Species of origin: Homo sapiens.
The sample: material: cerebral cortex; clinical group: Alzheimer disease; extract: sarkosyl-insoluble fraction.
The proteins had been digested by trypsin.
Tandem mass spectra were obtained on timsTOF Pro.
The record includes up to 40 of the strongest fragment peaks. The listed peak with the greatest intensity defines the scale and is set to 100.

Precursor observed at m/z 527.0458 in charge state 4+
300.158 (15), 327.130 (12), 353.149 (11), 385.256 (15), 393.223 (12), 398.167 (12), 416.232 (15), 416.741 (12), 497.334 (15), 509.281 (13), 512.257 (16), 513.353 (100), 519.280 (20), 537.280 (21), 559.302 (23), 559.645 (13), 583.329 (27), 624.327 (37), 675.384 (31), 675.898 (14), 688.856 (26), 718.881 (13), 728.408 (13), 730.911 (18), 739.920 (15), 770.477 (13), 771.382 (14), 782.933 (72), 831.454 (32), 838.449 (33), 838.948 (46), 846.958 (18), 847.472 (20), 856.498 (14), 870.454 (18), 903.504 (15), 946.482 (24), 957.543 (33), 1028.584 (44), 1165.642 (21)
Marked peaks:
- y(4), 513.353
- y(7) +SQQ, 856.498
- y(8) +T, 957.543
- y(9) +A, 1028.584
- y(10) +H, 1165.642
- y(10)++, 583.329
- y(12)++ +AL, 675.384
- y(14)++ +SQ, 782.933
- y(15)++ +Q, 846.958
- y(16)++ +L, 903.504
- b(3) +VEA, 300.158
- y(13)-NH3++, 730.911
- y(15)-NH3++, 838.449
- internal-ALHA, 393.223
- y(15)-NH3++ isotope, 838.948
Best candidate: VEALQSQALHATSQQPLRK
Probability: 0.99
Mods: none; Chemical formula: C90H153N29O29; Theoretical neutral mass: 2104.1389 Da; Precursor error: +7.2 ppm; Bond coverage: 9 of 18; From protein: Septin-8 (SEPTIN8, Q92599); Precursor neutral mass: 2104.154 Da; Specificity: one end was not made by the enzyme; Order taken from the database: V1-A3, S6-Q7, A8-L9, S13-Q15, P16-K19